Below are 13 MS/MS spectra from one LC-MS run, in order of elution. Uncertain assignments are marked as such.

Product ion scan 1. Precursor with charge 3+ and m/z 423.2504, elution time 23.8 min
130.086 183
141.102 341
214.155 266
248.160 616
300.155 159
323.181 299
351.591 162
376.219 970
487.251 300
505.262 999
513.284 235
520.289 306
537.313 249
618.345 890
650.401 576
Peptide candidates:
#1 [Carbamidomethyl]-KHTLIIEGATK	fair
Ions assigned: 505.262: y5, 376.219: y4, 618.345: y6, 248.160: y2, 650.401: b5, 520.289: b4-NH3, 487.251: y5-H2O, 323.181: b2, 537.313: b4, 130.086: y1-NH3, 300.155: int(IEG)

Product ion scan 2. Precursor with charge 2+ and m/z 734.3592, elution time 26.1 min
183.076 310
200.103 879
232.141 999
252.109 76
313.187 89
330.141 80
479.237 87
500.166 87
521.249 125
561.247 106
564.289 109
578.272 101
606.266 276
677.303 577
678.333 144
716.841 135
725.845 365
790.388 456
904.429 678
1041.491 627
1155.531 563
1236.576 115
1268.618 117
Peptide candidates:
#1 AQINHNIAMQN[Deamidated]GR	firm
Ions assigned: 232.141: y2, 200.103: b2, 904.429: y8, 1041.491: y9, 677.303: y6, 1155.531: y10, 790.388: y7, 725.845: p-NH3²⁺, 183.076: b2-NH3, 606.266: y5, 678.333: b6, 521.249: y9²⁺, 1268.618: y11, 1236.576: b11, 564.289: b5, 578.272: y10²⁺, 313.187: b3, 479.237: int(INHN), 330.141: y3-NH3, 252.109: int(NH)

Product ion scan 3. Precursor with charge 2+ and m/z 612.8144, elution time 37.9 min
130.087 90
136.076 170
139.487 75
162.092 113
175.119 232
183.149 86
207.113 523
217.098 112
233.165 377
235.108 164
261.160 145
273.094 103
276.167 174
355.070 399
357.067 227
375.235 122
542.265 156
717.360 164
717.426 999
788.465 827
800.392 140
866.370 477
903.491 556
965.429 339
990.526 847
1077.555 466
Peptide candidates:
#1 FSSDASK[Formyl]VVTR	good
Ions assigned: 717.426: y6, 990.526: y9, 788.465: y7, 903.491: y8, 207.113: a2, 1077.555: y10, 175.119: y1, 276.167: y2, 235.108: b2, 375.235: y3, 217.098: b2-H2O

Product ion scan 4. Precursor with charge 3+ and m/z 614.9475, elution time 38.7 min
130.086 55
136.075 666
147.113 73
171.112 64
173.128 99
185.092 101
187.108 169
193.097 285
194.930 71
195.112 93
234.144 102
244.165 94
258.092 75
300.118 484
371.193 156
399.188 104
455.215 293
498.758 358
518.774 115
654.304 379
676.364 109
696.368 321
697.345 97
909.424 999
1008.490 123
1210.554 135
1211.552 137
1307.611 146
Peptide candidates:
#1 IGYSDPSDVPDK[Formyl]HC[Carbamidomethyl]PK	good
Ions assigned: 909.424: y7, 136.075: immonium Y, 300.118: int(SDP), 654.304: y11²⁺, 455.215: y7²⁺, 1307.611: y11, 1211.552: y10 13C, 1210.554: y10, 1008.490: y8, 399.188: int(PSDV), 185.092: int(PS), 697.345: y5, 244.165: y2, 258.092: int(C[Carbamidomethyl]P), 147.113: y1, 171.112: b2, 130.086: y1-NH3

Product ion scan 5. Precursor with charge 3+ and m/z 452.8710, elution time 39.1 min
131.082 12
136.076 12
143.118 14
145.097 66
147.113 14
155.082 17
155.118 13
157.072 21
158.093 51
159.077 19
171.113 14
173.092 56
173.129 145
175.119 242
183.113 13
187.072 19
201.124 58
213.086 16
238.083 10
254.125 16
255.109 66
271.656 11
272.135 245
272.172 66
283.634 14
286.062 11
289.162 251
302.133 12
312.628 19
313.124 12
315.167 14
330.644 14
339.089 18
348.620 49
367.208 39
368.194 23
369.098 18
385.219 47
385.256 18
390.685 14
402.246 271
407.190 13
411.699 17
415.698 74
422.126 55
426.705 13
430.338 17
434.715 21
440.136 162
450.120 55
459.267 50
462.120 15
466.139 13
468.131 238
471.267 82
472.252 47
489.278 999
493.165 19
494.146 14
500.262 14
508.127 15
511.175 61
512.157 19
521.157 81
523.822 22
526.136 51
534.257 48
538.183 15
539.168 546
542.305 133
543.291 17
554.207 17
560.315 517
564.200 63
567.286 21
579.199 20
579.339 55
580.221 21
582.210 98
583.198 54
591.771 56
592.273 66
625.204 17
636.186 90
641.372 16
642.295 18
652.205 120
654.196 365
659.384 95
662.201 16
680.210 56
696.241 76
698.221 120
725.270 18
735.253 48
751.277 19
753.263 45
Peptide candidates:
#1 ATDAEADVASLNR + an aluminium ion in place of three protons (+23.958 Da) (site open)	good
Ions assigned: 489.278: y4, 560.315: y5, 402.246: y3, 289.162: y2, 272.135: y2-NH3, 175.119: y1, 173.129: int(SL-CO), 542.305: y5-H2O, 698.221: b7, 659.384: y6, 471.267: y4-H2O, 145.097: a2, 201.124: int(SL), 173.092: b2, 680.210: b7-H2O, 583.198: b6, 158.093: y1-NH3, 385.219: y3-NH3, 472.252: y4-NH3, 187.072: int(AD), 159.077: int(AS), 512.157: b5, 543.291: y5-NH3, 155.082: b2-H2O, 641.372: y6-H2O, 143.118: int(VA-CO), 494.146: b5-H2O, 171.113: int(VA), 315.167: int(SLN), 183.113: int(SL-H2O), 131.082: int(AS-CO), 271.656: y5-H2O²⁺

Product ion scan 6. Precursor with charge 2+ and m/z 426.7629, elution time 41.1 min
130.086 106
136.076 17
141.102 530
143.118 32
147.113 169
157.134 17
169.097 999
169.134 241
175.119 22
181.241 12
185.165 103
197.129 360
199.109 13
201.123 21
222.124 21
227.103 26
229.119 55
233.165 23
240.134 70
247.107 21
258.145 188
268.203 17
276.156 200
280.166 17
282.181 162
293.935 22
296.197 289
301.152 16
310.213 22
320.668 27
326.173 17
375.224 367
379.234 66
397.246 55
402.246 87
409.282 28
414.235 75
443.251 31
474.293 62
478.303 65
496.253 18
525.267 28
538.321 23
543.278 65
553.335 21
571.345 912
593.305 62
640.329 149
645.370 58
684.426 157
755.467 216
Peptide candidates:
#1 PAIPVVEK	firm
Ions assigned: 169.097: b2, 571.345: y5, 141.102: a2, 375.224: y3, 197.129: int(PV), 296.197: int(PVV), 169.134: int(PV-CO), 755.467: y7, 276.156: y2, 258.145: y2-H2O, 147.113: y1, 282.181: b3, 684.426: y6, 130.086: y1-NH3, 379.234: b4, 478.303: b5, 474.293: y4, 229.119: int(VE), 409.282: int(IPVV), 310.213: int(IPV), 553.335: y5-H2O, 201.123: int(VE-CO)

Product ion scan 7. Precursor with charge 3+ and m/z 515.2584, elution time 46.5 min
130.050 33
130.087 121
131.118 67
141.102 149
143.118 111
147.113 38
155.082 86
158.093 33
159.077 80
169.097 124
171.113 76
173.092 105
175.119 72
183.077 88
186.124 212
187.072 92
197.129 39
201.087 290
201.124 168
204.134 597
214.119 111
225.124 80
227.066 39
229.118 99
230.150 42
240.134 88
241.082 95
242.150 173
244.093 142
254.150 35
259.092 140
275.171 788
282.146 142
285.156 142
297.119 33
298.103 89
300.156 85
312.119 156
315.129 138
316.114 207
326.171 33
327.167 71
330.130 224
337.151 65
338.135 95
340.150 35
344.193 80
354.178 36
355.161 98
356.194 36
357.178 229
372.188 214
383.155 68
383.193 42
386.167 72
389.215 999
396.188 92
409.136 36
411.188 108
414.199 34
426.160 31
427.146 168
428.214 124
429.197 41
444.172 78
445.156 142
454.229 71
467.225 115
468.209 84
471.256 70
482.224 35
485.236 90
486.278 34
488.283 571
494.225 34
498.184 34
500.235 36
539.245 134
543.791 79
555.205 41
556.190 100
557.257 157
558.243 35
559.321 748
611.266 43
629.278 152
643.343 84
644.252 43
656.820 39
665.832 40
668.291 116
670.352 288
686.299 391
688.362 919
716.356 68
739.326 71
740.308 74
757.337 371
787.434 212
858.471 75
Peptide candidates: unknown

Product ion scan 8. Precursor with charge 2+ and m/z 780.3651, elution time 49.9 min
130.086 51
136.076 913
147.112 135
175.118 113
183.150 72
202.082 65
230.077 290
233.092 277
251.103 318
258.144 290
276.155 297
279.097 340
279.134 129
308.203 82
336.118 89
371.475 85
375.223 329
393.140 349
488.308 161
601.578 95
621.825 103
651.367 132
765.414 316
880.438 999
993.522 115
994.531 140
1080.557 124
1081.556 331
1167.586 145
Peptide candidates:
#1 YDGGSSIN[Deamidated]NYIVEK	good
#2 YDGGSSINN[Deamidated]YIVEK	speculative
The doubt is over which residue is modified.
Ions assigned, taking the likeliest candidate: 880.438: y7, 136.076: immonium Y, 393.140: b4, 279.097: b2, 375.223: y3, 251.103: a2, 765.414: y6, 276.155: y2, 230.077: int(N[Deamidated]N), 258.144: y2-H2O, 488.308: y4, 1167.586: y10, 994.531: y8 13C, 147.112: y1, 651.367: y5, 1080.557: y9, 993.522: y8, 336.118: b3, 202.082: int(GGS), 130.086: y1-NH3

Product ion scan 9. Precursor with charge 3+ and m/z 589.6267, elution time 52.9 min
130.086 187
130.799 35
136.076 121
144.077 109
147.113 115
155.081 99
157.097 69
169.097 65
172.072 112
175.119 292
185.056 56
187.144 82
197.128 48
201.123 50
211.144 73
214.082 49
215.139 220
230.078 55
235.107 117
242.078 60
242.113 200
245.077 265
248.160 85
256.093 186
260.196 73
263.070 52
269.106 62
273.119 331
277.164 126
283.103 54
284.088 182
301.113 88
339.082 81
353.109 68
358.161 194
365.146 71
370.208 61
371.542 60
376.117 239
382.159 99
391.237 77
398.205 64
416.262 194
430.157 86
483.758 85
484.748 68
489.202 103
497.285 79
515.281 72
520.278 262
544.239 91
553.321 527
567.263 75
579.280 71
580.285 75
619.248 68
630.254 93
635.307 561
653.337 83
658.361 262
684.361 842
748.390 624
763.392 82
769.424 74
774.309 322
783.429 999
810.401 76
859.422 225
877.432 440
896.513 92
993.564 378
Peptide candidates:
#1 [Carbamidomethyl]-SPGVM[Oxidation]DNPLVMHQLR	tentative
Ions assigned: 783.429: y6, 684.361: y5, 553.321: y4, 993.564: y8, 774.309: b7, 175.119: y1, 242.113: b2, 416.262: y3, 277.164: y4²⁺, 630.254: int(PGVM[Oxidation]DN), 896.513: y7, 497.285: y8²⁺, 398.205: b4, 370.208: a4

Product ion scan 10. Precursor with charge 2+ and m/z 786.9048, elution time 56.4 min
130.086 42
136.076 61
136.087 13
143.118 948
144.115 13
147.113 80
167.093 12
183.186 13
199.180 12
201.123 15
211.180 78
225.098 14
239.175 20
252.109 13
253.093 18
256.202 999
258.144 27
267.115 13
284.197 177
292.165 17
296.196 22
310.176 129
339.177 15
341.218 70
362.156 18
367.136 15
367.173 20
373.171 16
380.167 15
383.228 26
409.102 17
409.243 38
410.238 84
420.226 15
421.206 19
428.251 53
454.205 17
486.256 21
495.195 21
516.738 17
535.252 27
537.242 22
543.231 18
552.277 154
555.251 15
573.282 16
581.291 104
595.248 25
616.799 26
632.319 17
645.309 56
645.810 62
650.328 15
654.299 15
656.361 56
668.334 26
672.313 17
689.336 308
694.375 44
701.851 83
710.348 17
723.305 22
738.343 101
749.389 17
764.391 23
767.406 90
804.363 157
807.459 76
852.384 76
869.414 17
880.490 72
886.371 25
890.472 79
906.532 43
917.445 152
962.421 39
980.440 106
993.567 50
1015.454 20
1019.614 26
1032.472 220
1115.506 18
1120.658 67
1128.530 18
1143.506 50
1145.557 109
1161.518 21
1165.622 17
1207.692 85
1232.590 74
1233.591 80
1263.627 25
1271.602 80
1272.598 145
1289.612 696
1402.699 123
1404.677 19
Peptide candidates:
#1 [Carbamidomethyl]-LLGSLDIDHNQYK	fair
Ions assigned: 256.202: a2, 143.118: a1, 1289.612: y11, 689.336: y5, 1032.472: y8, 284.197: b2, 804.363: y6, 552.277: y4, 917.445: y7, 310.176: y2, 1402.699: y12, 1145.557: y9, 410.238: b4-H2O, 701.851: y12²⁺, 1271.602: y11-H2O, 1233.591: y10 13C, 147.113: y1, 1232.590: y10, 341.218: b3, 645.810: y11²⁺ 13C, 136.076: immonium Y, 645.309: y11²⁺, 656.361: b6, 428.251: b4, 130.086: y1-NH3, 535.252: y4-NH3, 258.144: int(LGS), 616.799: y10²⁺, 1263.627: b11, 495.195: int(DHNQ), 1015.454: y8-NH3, 421.206: y3-NH3, 253.093: int(DH), 543.231: int(HNQY), 1128.530: y9-NH3, 632.319: b11²⁺, 516.738: y8²⁺, 672.313: y5-NH3, 292.165: y2-H2O, 373.171: int(GSLD), 573.282: y9²⁺, 380.167: int(HNQ), 367.136: int(DHN), 420.226: y3-H2O, 201.123: int(SL), 225.098: int(DH-CO), 252.109: int(HN)

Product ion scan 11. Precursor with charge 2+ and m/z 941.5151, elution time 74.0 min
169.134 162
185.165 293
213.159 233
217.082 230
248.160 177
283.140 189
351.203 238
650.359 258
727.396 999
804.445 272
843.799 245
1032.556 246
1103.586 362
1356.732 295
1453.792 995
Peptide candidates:
#1 VLDTPGPVADLK[Formyl]VSDVTK	speculative
Ions assigned: 727.396: y14²⁺, 1453.792: y14, 1103.586: y10, 1356.732: y13, 185.165: a2, 804.445: y7, 650.359: y12²⁺, 1032.556: y9, 351.203: int(PGPV), 213.159: b2, 217.082: int(DT), 248.160: y2

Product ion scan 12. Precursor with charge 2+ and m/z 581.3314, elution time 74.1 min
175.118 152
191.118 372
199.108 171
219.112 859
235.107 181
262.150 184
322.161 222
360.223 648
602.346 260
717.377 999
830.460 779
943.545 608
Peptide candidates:
#1 FALLDLEK[Formyl]GK	good
Ions assigned: 717.377: y6, 219.112: b2, 830.460: y7, 360.223: y3, 943.545: y8, 191.118: a2, 602.346: y5

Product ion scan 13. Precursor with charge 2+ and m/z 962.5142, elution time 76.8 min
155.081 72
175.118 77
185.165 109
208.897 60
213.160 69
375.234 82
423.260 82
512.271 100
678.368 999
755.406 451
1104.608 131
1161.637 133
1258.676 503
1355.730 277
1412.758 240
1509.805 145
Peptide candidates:
#1 VLDSPGPPGPITFK[Formyl]DVTR	good
Ions assigned: 678.368: y12²⁺, 1258.676: y11, 755.406: y14²⁺, 1355.730: y12, 1412.758: y13, 1509.805: y14, 1104.608: y9, 185.165: a2, 512.271: b5, 375.234: y3, 175.118: y1, 155.081: int(PG), 213.160: b2

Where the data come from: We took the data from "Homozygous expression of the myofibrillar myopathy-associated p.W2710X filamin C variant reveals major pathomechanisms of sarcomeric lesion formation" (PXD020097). Sample origin: Mus musculus. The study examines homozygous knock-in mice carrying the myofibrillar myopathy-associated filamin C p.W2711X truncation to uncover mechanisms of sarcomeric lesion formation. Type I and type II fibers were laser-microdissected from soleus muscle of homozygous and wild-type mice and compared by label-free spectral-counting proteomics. Digestion of the proteins employed trypsin. These spectra were measured on Q Exactive.